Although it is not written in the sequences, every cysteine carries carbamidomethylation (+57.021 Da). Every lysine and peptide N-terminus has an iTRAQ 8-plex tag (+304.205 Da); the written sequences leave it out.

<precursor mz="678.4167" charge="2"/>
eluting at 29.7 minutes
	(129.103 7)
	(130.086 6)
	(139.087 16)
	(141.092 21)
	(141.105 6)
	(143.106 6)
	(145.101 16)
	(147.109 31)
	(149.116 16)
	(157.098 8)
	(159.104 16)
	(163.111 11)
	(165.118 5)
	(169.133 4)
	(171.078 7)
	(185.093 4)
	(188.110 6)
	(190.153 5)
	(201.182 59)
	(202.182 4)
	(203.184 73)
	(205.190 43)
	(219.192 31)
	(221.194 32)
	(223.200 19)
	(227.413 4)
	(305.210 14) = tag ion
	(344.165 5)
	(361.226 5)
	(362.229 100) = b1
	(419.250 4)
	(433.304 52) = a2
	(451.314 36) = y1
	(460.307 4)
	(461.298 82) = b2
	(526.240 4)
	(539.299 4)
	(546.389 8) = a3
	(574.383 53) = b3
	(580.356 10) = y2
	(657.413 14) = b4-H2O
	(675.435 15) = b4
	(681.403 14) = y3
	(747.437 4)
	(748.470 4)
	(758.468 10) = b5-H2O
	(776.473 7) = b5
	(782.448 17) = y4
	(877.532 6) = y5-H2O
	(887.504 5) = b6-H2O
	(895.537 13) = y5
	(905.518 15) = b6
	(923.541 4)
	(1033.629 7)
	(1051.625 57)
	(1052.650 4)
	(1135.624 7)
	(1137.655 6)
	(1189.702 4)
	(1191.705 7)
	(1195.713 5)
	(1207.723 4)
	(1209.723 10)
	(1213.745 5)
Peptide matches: {"GVLTTEK": "99%"}
Monoisotopic mass: 1354.8281 Da
Error: -6.8 ppm
Matched intensity: 43%
Bonds covered: 6 of 6
Neutral mass: 1354.819 Da
Order not fixed by the main ion series: none

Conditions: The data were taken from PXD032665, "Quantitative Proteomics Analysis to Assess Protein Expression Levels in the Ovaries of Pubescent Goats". Sample origin: Capra hircus. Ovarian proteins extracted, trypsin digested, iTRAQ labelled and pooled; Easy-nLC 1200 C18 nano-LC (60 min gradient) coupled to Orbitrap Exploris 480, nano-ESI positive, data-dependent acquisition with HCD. Experimental condition: strain: Anhui white goat; material: ovary; itraq mix: prepubertal and pubertal ovaries. enzyme=trypsin.